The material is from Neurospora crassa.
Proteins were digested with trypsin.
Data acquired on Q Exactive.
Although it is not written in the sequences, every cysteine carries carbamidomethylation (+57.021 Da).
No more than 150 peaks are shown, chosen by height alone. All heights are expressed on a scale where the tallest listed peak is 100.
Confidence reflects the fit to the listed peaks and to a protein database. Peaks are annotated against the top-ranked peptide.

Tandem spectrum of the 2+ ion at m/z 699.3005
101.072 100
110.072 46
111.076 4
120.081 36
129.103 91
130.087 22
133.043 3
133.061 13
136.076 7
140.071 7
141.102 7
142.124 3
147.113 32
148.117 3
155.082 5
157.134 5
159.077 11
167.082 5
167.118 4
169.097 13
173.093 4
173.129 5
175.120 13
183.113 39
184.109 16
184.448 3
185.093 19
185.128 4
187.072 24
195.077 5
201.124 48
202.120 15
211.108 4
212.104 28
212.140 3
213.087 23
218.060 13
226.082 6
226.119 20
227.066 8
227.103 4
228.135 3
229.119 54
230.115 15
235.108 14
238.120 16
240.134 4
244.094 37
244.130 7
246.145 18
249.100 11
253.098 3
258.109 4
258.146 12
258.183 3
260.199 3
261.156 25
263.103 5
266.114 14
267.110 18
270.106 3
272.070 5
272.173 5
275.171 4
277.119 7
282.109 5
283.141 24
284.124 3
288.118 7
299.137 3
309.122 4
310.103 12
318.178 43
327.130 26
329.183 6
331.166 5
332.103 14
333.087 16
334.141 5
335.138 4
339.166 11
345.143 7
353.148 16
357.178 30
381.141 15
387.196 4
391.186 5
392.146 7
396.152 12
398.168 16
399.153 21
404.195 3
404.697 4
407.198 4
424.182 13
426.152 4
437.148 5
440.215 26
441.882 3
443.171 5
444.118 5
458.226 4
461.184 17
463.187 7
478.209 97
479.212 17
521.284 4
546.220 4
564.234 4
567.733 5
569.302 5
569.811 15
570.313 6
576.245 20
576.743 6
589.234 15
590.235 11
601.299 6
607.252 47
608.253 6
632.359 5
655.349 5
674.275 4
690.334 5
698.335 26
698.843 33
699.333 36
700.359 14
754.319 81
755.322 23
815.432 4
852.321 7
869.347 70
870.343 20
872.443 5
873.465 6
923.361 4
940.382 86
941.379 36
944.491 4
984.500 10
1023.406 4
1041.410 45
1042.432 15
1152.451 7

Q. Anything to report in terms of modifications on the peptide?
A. No, nothing to report.

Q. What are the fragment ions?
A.
| m/z | ion |
|---|---|
| 101.072 | Imm-Q |
| 478.209 | y4 |
| 129.103 | y1-H2O |
| 940.382 | y8 |
| 754.319 | y6 |
| 869.347 | y7 |
| 229.119 | b2 |
| 201.124 | a2 |
| 607.252 | y5 |
| 318.178 | y3 |
| 244.094 | internal DQ |
| 120.081 | Imm-F |
| 941.379 | y8 isotope |
| 147.113 | y1 |
| 357.178 | b3 |
| 212.104 | internal QT-H2O |
| 327.130 | internal DQT-H2O |
| 440.215 | b4-H2O |
| 261.156 | y2 |
| 187.072 | internal AD |
| 755.322 | y6 isotope |
| 130.087 | y1-NH3 |
| 870.343 | y7 isotope |
| 576.245 | y10-H2O(2+) |
| 461.184 | y4-NH3 |
| 479.212 | y4 isotope |
| 202.120 | internal QT-CO |
| 230.115 | internal QT |
| 235.108 | internal DF-CO |
| 332.103 | internal CGN |
| 218.060 | internal CG |
| 159.077 | internal AD-CO |
| 339.166 | b3-H2O |
| 244.130 | y2-NH3 |
| 392.146 | internal DFE |
| 277.119 | internal FE |
| 288.118 | internal TAD |
| 345.143 | internal DQT |
| 852.321 | y7-NH3 |
| 576.743 | y10-H2O(2+) isotope |
| 329.183 | a3 |
| 608.253 | y5 isotope |
| 334.141 | internal ADF |
| 155.082 | internal TA-H2O |
| 437.148 | internal FEC |
| 263.103 | internal DF |
| 173.093 | internal TA |
| 923.361 | y8-NH3 |
| 458.226 | b4 |
| 211.108 | b2-H2O |
| 133.043 | Imm-C(cam) |
| 148.117 | y1 isotope |

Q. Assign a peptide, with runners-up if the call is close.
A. LDQTADFECGNK
Confidence: very high

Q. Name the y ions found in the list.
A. y1, y2, y3, y4, y5, y6, y7 and y8.